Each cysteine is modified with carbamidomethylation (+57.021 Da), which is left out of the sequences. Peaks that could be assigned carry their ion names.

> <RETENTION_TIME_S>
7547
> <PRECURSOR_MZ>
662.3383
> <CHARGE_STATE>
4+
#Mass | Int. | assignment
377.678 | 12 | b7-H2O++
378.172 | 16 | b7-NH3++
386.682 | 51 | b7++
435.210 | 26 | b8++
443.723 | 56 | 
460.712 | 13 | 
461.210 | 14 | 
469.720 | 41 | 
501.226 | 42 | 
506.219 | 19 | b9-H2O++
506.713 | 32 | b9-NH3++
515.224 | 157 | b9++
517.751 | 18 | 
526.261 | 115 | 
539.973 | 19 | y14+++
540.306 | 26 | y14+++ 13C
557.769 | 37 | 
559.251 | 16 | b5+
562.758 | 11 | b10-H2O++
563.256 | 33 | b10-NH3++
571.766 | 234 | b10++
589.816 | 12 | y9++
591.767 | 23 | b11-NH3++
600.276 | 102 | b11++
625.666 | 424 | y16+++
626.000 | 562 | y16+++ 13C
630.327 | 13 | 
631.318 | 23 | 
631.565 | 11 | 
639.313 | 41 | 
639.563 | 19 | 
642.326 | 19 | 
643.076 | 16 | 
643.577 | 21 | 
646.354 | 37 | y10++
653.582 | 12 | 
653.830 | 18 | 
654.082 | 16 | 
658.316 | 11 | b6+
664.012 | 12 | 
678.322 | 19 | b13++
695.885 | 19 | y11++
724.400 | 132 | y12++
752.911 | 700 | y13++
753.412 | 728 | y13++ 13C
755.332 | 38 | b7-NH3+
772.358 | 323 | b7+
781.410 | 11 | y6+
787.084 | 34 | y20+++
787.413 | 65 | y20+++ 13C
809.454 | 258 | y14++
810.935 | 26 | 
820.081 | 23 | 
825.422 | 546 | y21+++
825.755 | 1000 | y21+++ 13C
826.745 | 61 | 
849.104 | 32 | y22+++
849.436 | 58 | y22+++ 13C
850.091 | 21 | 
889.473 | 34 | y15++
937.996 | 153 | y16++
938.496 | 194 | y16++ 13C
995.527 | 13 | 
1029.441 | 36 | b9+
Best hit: TADDRVNPCIGGVILFHETLYQK, 0.99
Theoretical neutral mass: 2645.3272 Da
Precursor mass error: -1.2 ppm
Matched intensity: 90%
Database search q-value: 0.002
Precursor neutral mass: 2645.324 Da
Cleavage: one end was not made by the enzyme
Residues whose order the peaks leave open: D4-R5, L15-H17, E18-K23

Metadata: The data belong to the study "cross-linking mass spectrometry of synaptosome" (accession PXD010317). Species of origin: Mus musculus. Enzymatic digestion was performed using trypsin. Setup: LTQ Orbitrap Elite, CID.